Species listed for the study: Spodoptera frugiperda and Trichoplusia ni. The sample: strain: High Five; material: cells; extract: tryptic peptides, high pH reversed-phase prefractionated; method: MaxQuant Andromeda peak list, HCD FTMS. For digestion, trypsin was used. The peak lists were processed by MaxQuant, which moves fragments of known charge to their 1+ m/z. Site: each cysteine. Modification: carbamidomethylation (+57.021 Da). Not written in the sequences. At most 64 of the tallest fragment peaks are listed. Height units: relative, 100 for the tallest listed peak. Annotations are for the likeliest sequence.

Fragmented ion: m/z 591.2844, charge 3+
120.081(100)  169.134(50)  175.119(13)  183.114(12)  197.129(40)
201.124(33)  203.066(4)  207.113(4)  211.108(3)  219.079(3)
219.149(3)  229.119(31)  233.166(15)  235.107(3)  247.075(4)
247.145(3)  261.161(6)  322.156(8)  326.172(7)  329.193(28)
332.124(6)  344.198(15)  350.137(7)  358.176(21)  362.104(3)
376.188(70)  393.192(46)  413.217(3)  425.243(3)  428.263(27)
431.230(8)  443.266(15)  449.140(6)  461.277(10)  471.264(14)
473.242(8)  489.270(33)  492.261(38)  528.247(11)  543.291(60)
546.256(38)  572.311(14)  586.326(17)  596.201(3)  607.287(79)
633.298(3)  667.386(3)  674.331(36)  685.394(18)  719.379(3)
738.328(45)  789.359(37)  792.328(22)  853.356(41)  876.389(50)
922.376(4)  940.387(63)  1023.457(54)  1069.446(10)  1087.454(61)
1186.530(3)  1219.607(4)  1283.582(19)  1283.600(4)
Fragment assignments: 175.119 y1; 322.156 y2; 393.192 y3; 492.261 y4; 607.287 y5; 738.328 y6; 853.356 y7; 940.387 y8; 1087.454 y9; 1186.530 y10; 1283.582 y11; 229.119 b2; 376.188 b3; 489.270 b4; 586.326 b5; 685.394 b6; 329.193 y3-CH4SO; 428.263 y4-CH4SO; 543.291 y5-CH4SO; 674.331 y6-CH4SO; 789.359 y7-CH4SO; 876.389 y8-CH4SO; 922.376 y8-H2O; 1023.457 y9-CH4SO; 1069.446 y9-H2O; 211.108 b2-H2O; 358.176 b3-H2O; 471.264 b4-H2O; 667.386 b6-H2O; 201.124 a2; 461.277 a4; 169.134 internal PV-CO; 197.129 internal PV; 203.066 internal SD; 207.113 internal FS-CO; 219.079 internal AM[+15.9949]; 219.149 internal VF-CO; 233.166 internal FI-CO; 235.107 internal FS; 247.075 internal DM; 247.145 internal VF; 261.161 internal FI; 332.124 internal FSD-H2O; 344.198 internal PVF; 350.137 internal FSD; 362.104 internal DMD; 431.230 internal PVFS; 546.256 internal PVFSD; 120.081 immonium F
Match: EVFIPVFSDMDVAM[+15.9949]R
P(correct): 99%
Calculated monoisotopic mass: 1770.8321 Da; Matched intensity: 92%; Backbone bonds with an ion: 13 of 14; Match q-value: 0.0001; Measured neutral mass: 1770.831 Da; Residues whose order the peaks leave open: E1-V2